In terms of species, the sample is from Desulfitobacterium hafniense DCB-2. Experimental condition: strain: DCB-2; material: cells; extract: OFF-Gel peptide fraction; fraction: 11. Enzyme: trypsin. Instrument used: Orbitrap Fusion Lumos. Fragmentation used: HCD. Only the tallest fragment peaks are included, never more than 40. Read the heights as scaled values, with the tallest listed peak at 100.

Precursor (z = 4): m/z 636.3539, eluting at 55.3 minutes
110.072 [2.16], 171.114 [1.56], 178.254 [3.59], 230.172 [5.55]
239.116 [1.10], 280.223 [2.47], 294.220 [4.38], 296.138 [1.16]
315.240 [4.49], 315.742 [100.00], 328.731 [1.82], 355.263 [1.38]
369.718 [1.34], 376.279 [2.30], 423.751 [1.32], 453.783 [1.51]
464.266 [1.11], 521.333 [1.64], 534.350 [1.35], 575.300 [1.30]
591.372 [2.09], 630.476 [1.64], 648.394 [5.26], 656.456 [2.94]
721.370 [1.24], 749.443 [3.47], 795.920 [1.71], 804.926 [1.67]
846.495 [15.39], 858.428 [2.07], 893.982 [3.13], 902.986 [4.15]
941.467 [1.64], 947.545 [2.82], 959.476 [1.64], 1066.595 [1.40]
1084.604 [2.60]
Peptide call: [TMT6plex]-K[TMT6plex]C[Trioxidation]PVTGHTQHTPTGGGTK[TMT6plex]
Chance of being right: 90%
Other contenders: nothing close
Mods: a TMT 6/10/11-plex tag on the N-terminus, a TMT 6/10/11-plex tag on K1, trioxidation on C2 and a TMT 6/10/11-plex tag on K18
Elemental formula: C99[13C]12H183N28[15N]3O34S
Protein: Catalase-peroxidase (katG, Q24YU1)
Peak annotations: 110.072 immonium H, 230.172 intact tag, 294.220 b1++, 296.138 internal TGH, 369.718 b2++, 376.279 y1, 423.751 y7++, 534.350 y3, 591.372 y4, 648.394 y5, 749.443 y6, 795.920 y14-H2O++, 804.926 y14++, 846.495 y7, 893.982 y16-H2O++, 902.986 y16++, 947.545 y8, 1066.595 y9-H2O, 1084.604 y9